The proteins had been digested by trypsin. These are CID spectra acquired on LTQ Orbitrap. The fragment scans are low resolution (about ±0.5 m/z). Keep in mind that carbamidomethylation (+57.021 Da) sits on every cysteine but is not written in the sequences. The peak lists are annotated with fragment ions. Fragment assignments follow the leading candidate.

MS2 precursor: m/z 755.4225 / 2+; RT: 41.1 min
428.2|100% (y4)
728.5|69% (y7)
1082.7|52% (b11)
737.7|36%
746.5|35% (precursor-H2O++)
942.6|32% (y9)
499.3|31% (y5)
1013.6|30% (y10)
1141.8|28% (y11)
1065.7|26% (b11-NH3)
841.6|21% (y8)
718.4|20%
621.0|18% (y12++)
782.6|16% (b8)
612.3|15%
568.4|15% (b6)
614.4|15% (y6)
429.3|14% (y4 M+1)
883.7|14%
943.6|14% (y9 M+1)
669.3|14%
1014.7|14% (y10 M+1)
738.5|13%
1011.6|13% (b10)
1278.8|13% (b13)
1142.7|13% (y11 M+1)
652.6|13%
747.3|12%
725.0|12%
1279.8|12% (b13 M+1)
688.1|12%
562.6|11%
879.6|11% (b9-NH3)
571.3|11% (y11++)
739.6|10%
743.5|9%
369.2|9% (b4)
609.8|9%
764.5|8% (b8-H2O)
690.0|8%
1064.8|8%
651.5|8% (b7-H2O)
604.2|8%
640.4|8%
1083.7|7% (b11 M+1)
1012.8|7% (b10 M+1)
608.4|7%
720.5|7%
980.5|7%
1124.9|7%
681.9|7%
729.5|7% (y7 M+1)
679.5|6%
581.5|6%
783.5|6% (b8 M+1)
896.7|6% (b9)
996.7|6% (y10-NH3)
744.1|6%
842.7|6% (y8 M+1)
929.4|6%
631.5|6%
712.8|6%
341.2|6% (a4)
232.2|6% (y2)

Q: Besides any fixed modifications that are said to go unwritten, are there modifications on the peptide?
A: No, there is none to report.

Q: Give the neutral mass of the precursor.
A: 1508.830 Da, found by subtracting 1.00728 from the m/z and multiplying the difference by 2.

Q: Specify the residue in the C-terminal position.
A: Arginine, i.e. R.

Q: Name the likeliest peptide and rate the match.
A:
1. GVLVQATLNDAPVGR (99%)

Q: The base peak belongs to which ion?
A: The ion observed at m/z 428.2 is y4. It represents the last 4 residues (PVGR), charge 1+.

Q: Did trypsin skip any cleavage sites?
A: Zero.

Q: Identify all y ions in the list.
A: y2, y4, y5, y6, y7, y8, y9, y10, y11 and y12.